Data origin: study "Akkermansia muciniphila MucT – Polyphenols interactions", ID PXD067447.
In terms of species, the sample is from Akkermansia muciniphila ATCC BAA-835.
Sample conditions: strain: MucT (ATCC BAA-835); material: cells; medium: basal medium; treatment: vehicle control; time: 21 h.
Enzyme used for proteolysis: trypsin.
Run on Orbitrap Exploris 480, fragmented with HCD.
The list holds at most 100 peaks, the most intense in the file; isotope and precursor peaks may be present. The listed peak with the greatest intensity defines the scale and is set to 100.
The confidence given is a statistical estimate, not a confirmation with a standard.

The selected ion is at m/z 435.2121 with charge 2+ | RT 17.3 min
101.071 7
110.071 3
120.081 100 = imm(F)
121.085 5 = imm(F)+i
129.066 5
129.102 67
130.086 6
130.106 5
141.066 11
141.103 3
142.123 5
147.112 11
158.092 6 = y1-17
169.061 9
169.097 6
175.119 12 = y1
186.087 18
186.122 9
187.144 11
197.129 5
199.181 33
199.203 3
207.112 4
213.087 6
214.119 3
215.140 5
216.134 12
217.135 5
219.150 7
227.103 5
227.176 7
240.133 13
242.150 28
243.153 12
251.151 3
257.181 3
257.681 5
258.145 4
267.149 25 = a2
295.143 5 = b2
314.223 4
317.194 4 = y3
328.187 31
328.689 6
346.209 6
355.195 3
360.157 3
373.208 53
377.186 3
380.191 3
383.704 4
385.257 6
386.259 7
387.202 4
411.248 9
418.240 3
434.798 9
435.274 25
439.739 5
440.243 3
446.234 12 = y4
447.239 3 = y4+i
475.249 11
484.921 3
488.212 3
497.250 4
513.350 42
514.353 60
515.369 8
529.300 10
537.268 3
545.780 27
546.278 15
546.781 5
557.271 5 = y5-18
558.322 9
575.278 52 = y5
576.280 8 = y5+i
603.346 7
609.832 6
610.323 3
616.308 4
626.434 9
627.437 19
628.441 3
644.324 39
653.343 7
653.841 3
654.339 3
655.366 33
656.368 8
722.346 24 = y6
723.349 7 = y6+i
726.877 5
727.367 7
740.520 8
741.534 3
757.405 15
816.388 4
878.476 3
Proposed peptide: FFEEAAR (confidence 0.99)
Monoisotopic mass: 868.4079 Da
Error: +2.0 ppm
Matched intensity: 23%
Source protein: Aspartyl/glutamyl-tRNA(Asn/Gln) amidotransferase subunit B (gatB, B2UMA7)
Position in protein: 339-345
Species: Akkermansia muciniphila
Precursor neutral mass: 868.410 Da
Order not fixed by the main ion series: none
Probable co-eluting peptide: ANVFSKPDFQKEAQK (4+, m/z 434.98): y1 147.112, b2 186.087, y3 346.209, y4 475.249, y5 603.346, y7 878.476